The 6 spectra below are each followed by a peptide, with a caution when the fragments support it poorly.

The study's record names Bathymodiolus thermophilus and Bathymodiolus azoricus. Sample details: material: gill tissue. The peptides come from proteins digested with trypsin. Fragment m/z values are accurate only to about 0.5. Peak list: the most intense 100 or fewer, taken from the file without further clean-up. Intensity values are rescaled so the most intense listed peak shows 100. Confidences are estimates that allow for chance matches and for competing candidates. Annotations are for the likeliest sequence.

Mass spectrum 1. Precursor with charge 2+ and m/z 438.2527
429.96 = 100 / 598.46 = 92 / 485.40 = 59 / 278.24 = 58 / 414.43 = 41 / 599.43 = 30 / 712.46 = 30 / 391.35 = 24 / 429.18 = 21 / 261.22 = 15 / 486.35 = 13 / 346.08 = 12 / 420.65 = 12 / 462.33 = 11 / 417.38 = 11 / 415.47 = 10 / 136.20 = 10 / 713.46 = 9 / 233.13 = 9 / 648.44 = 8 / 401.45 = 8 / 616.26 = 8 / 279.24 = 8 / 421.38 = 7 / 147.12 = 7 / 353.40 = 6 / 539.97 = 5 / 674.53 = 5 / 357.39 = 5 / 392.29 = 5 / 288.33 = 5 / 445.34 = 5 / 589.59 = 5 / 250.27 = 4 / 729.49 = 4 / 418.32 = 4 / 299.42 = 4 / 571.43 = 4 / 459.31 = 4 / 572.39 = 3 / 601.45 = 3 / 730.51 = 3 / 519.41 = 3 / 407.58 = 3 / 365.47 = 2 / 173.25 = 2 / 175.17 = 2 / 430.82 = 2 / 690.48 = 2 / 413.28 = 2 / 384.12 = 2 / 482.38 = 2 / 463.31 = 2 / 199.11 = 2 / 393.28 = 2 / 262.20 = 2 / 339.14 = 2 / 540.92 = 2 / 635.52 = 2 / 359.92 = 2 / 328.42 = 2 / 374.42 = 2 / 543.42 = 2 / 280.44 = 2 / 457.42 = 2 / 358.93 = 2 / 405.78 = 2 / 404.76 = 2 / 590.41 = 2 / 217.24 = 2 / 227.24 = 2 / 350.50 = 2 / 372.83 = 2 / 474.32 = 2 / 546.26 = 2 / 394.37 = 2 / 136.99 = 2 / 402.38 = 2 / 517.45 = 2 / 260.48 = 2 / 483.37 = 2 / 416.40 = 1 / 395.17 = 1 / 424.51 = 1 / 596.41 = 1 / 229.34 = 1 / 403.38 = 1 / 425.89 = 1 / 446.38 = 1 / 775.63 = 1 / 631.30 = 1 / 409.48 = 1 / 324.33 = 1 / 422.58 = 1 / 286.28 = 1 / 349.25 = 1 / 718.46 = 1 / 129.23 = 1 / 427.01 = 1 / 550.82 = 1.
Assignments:
mz,ion
147.12,y1
357.39,y3
414.43,y4
485.40,y5
598.46,y6
278.24,b2
391.35,b3
462.33,b4
519.41,b5
616.26,b6
729.49,b7
261.22,b2-NH3
445.34,b4-NH3
250.27,a2
712.46,y7 or b7-NH3
429.18,p-H2O++
392.29,b3 13C
415.47,y4 13C
446.38,b4-NH3 13C
463.31,b4 13C
486.35,y5 13C
Proposed peptide: YNLAGPIK
Assignment confidence: high, 95%
Modifications: none; Precursor mass error: -0.5 ppm; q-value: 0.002

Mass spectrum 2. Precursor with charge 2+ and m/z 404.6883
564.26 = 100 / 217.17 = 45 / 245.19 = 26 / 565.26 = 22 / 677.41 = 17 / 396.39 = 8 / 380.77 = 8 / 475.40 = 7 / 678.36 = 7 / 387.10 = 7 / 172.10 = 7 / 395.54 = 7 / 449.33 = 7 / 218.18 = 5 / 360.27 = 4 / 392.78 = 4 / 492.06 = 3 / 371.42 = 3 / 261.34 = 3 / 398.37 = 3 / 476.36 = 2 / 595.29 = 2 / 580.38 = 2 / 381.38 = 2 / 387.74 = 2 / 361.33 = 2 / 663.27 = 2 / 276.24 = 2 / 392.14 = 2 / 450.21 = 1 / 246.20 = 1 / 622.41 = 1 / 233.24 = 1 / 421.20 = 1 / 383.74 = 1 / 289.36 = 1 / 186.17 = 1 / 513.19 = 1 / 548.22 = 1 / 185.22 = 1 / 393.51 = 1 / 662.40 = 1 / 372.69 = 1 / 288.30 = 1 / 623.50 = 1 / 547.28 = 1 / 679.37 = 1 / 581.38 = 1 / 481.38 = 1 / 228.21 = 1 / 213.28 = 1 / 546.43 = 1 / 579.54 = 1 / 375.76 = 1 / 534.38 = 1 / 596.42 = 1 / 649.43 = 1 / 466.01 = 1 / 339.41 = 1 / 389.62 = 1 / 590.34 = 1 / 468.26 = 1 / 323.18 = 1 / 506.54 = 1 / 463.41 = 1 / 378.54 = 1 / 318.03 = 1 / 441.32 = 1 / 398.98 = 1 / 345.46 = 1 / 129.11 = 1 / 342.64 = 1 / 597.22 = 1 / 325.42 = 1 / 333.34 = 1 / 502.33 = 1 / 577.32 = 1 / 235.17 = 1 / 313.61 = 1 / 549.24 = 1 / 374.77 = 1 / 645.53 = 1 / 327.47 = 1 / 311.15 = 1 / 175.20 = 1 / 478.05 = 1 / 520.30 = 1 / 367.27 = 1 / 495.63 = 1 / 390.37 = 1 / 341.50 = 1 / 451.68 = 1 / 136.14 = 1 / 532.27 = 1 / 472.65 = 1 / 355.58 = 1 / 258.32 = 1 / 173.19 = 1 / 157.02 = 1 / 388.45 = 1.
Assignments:
mz,ion
261.34,y2
449.33,y4
564.26,y5
677.41,y6
245.19,b2
360.27,b3
217.17,a2
450.21,y4 13C
565.26,y5 13C
678.36,y6 13C
Proposed peptide: MIDGMNK
Assignment confidence: high, 90%
Modifications: none; Precursor mass error: +0.2 ppm; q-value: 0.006

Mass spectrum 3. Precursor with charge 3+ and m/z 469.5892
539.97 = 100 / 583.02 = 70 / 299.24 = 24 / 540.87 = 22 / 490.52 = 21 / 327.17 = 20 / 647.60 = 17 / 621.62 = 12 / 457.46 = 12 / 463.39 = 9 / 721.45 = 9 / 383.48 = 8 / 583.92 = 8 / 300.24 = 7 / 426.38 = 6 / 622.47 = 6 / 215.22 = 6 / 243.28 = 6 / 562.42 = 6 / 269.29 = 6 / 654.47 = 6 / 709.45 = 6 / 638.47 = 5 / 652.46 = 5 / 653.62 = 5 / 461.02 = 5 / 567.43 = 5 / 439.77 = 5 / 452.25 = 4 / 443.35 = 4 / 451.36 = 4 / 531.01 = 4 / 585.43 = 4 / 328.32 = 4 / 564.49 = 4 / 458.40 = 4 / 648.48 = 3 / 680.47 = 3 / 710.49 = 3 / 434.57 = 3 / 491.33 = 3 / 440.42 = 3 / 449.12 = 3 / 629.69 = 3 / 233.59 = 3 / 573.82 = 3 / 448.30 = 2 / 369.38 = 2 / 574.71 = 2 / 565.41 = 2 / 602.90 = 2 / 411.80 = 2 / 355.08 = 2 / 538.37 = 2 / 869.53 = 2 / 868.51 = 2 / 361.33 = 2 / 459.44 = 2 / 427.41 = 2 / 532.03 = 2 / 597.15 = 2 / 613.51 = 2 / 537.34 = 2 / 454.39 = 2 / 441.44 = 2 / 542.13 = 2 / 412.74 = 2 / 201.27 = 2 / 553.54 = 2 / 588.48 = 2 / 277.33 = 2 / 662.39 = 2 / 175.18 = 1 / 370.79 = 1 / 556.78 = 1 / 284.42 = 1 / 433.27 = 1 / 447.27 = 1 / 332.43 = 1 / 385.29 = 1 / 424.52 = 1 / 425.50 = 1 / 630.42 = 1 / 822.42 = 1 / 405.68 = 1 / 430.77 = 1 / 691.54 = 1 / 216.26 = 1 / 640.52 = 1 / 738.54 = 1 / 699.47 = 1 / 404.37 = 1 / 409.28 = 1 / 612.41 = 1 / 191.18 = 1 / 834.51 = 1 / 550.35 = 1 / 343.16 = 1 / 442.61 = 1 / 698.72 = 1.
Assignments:
mz,ion
562.42,y5
709.45,y6
411.80,y7++
583.02,y10++
647.60,y11++
243.28,b2
585.43,b5
567.43,b5-H2O
710.49,y6 13C
Proposed peptide: IETQILFDDKGK
Assignment confidence: high, 95%
Modifications: none; Precursor mass error: +0.3 ppm; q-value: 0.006

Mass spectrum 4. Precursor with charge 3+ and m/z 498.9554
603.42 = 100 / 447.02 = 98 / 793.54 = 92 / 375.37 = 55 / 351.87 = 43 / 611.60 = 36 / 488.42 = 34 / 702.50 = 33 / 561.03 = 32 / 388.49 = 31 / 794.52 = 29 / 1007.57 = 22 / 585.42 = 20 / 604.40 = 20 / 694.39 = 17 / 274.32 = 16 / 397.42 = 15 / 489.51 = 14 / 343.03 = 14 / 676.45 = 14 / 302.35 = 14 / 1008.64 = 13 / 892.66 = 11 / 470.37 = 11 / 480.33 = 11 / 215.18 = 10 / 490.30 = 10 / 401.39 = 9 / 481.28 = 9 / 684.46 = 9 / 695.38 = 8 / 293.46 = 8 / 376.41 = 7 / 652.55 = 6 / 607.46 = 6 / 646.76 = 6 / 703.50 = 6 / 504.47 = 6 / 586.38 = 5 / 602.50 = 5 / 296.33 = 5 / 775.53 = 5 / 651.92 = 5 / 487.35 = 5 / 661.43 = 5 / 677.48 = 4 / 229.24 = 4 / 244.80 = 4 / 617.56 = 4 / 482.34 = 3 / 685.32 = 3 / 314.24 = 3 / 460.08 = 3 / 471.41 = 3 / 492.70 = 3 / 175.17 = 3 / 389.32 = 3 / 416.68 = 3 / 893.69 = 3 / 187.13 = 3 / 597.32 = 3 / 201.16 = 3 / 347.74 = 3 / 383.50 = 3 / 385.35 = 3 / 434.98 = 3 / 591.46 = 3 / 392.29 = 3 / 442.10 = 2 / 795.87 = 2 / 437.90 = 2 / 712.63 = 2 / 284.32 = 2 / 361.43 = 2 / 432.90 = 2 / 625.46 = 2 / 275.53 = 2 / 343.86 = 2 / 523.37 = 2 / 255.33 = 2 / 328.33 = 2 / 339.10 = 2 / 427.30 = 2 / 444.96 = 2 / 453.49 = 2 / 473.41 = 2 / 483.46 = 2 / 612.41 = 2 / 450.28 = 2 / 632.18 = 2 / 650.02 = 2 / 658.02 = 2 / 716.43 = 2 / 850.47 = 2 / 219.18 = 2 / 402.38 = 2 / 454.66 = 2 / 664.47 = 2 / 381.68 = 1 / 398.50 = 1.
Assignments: no assignments
Proposed peptide: no peptide assigned

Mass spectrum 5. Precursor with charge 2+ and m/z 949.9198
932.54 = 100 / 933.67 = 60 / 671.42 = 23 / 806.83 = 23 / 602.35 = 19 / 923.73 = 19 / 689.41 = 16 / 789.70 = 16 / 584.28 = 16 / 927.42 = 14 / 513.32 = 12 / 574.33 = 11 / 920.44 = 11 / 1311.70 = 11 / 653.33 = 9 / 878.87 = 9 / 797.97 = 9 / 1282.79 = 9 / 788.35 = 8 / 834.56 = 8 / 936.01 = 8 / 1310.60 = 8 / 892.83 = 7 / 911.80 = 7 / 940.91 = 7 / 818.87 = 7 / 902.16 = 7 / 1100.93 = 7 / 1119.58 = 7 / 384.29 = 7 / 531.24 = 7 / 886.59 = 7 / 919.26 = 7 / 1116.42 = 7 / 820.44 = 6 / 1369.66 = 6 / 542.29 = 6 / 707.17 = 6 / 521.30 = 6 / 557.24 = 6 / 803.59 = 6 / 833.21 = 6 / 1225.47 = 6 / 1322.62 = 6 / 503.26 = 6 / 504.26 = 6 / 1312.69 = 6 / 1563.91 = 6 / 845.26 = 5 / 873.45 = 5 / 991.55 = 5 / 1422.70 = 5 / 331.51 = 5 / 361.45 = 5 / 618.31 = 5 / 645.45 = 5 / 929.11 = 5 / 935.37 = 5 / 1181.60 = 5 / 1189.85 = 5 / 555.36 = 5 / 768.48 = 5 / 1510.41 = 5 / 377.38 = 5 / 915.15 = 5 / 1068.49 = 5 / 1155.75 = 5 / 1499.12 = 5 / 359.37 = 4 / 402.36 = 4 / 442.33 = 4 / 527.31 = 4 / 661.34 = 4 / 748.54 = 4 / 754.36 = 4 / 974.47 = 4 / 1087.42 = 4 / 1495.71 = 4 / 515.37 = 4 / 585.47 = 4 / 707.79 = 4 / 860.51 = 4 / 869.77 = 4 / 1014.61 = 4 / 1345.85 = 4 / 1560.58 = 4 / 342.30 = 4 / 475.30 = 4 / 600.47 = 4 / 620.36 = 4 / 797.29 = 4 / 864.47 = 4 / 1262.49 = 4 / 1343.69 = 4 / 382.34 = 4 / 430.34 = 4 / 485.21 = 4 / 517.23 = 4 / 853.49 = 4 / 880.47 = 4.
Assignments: no assignments
Proposed peptide: none found

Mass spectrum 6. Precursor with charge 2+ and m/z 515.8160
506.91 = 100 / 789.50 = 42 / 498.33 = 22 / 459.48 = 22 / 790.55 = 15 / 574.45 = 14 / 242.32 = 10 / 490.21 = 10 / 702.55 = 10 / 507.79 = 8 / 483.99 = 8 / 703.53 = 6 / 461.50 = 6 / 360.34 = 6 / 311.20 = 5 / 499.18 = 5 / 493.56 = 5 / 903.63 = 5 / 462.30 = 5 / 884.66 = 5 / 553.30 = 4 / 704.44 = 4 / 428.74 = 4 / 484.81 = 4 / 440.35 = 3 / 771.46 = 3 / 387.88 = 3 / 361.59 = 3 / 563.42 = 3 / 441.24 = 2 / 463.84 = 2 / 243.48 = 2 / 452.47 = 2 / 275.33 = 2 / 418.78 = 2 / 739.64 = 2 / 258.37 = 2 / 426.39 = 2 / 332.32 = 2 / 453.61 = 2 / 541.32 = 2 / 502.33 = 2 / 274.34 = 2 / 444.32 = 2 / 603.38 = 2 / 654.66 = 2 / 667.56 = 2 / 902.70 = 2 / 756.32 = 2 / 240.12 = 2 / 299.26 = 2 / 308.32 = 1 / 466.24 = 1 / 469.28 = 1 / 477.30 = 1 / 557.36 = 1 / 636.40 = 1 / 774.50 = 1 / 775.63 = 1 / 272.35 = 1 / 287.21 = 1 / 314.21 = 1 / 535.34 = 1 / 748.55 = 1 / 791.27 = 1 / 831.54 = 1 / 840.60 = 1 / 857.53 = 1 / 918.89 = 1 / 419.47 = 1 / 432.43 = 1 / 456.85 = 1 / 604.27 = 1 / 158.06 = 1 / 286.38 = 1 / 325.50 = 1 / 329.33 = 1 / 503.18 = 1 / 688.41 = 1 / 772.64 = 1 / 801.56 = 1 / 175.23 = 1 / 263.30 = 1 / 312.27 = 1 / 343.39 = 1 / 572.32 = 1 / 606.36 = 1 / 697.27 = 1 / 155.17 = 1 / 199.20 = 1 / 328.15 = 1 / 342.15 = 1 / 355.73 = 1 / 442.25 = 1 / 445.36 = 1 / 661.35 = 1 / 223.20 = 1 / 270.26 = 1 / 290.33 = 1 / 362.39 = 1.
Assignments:
mz,ion
275.33,y2
459.48,y4
789.50,y7
242.32,b2
884.66,b8
258.37,y2-NH3
771.46,y7-H2O
739.64,b7-NH3
506.91,p-H2O++
772.64,y7-H2O 13C
790.55,y7 13C
Proposed peptide: LKTQTLAQK
Assignment confidence: low, 60%
Not ruled out: something unlisted (low, 40%)